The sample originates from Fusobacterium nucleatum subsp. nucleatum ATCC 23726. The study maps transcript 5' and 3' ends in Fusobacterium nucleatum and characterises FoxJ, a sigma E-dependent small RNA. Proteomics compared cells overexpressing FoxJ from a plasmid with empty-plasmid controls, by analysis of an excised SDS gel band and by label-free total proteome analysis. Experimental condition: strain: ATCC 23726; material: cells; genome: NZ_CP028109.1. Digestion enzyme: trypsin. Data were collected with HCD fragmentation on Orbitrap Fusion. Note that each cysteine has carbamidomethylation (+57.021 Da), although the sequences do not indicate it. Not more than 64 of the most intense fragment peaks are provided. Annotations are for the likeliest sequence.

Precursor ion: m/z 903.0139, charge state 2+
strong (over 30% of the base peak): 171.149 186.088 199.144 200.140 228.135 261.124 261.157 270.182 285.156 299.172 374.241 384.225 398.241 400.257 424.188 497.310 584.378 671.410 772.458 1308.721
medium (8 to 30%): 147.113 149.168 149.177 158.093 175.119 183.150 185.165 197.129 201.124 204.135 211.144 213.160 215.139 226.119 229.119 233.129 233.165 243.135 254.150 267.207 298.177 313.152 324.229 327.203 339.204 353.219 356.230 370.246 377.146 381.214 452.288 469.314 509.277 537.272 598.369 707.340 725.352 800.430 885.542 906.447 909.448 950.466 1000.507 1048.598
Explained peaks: 147.113: y(1) | 261.157: y(2) | 374.241: y(3) | 584.378: y(5) | 671.410: y(6) | 772.458: y(7) | 885.542: y(8) | 1048.598: y(9) | 1308.721: y(11) | 199.144: b(2) | 270.182: b(3) | 384.225: b(4) | 497.310: b(5) | 356.230: y(3)-H2O | 469.314: y(4)-H2O | 171.149: a(2) | 285.156: internal VAN | 298.177: internal SPI | 299.172: internal ANI | 324.229: internal PII | 398.241: internal VANI | 424.188: internal PYY | 537.272: internal IPYY | 725.352: internal PYYITS
Suggested sequence: VVANIPYYITSPIINK
Certainty: 0.99
Chemical formula: C86H137N19O23
Calculated mass: 1804.0135 Da
Intensity explained: 54%
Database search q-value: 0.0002
Protein: Ribosomal RNA small subunit methyltransferase A (rsmA, Q8R6B1)
Position in protein: 102-117
Taxon: Fusobacterium nucleatum